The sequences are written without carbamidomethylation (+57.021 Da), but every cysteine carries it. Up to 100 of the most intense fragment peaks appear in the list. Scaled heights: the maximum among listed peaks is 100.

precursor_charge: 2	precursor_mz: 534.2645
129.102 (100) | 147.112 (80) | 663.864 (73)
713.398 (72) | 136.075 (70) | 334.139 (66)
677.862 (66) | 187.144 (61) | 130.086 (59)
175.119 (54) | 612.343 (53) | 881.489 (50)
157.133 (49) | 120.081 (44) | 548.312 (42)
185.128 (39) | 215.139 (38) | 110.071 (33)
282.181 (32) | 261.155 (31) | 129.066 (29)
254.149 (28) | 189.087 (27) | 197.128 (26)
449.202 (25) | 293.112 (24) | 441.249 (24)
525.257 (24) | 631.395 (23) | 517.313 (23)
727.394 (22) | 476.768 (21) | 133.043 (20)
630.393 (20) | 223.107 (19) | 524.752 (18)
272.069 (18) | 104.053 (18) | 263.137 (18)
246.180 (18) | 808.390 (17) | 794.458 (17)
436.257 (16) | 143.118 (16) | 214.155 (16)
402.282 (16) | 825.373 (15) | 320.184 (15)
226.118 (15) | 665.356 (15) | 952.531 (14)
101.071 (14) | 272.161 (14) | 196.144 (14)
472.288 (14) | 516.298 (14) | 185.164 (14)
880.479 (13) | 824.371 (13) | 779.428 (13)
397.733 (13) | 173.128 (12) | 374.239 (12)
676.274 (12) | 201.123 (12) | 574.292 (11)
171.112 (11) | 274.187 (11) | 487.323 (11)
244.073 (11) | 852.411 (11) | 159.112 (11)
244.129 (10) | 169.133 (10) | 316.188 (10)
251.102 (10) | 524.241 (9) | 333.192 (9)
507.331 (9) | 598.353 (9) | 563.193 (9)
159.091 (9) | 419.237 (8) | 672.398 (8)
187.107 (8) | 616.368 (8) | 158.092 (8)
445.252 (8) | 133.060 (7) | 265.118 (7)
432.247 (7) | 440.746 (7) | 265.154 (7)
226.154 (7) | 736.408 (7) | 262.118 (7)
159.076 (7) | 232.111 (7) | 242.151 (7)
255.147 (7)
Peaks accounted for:
- 101.071: a1
- 129.102: y1-H2O
- 130.086: y1-NH3
- 133.043: Imm-C(cam)
- 136.075: Imm-Y
- 147.112: y1
- 244.129: y2-NH3
- 261.155: y2
- 272.069: b2-NH3
- 374.239: y3
- 487.323: y4
- 525.257: precursor-H2O++
- 563.193: b4-H2O
- 598.353: y5-H2O
- 616.368: y5
- 676.274: b5-H2O
- 779.428: y6
Call: QCYELLNK (0.99)
Error: +2.5 ppm
Explained intensity: 23%
Cleavages seen: 6 of 7
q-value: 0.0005
Observed mass: 1066.514 Da
Residues whose order the peaks leave open: Q1-C2

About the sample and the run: The sample originates from Arabidopsis thaliana. Digestion: trypsin. The fragmentation method was HCD, and the measurements were made on LTQ.